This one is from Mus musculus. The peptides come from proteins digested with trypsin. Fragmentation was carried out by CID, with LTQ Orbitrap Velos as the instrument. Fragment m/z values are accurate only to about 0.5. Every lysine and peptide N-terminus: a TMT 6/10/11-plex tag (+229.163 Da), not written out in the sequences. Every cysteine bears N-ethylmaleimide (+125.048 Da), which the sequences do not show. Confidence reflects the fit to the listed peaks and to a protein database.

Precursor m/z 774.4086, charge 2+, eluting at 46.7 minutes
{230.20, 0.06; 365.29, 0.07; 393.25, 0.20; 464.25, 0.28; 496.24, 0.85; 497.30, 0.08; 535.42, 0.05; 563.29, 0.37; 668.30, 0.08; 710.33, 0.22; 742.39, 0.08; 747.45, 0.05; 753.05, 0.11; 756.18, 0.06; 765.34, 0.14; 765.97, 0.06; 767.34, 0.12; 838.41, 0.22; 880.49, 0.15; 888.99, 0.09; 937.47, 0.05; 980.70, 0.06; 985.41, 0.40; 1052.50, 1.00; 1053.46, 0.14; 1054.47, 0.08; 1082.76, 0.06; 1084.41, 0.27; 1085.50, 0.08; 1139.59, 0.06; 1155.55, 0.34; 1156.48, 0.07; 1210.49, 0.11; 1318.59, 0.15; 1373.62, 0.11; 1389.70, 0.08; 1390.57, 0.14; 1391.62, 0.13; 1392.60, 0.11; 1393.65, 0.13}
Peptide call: YAVFGLGDSAYR
Confidence in the match: very high
Modifications: only the fixed ones
Theoretical neutral mass: 1546.7983 Da
Mass error: +2.8 ppm
Backbone bonds with an ion: 11 of 11
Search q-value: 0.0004
Taxon: Mus musculus
Neutral mass: 1546.803 Da
Order not fixed by the main ion series: none
Annotated peaks: 365.29 (a1), 393.25 (b1), 464.25 (b2), 496.24 (y4), 497.30 (y4 isotope), 535.42 (a3), 563.29 (b3), 668.30 (y6), 710.33 (b4), 765.34 (precursor-H2O++), 767.34 (b5), 838.41 (y8), 880.49 (b6), 937.47 (b7), 985.41 (y9), 1052.50 (b8), 1053.46 (b8 isotope), 1084.41 (y10), 1085.50 (y10 isotope), 1139.59 (b9), 1155.55 (y11), 1156.48 (y11 isotope), 1210.49 (b10), 1373.62 (b11)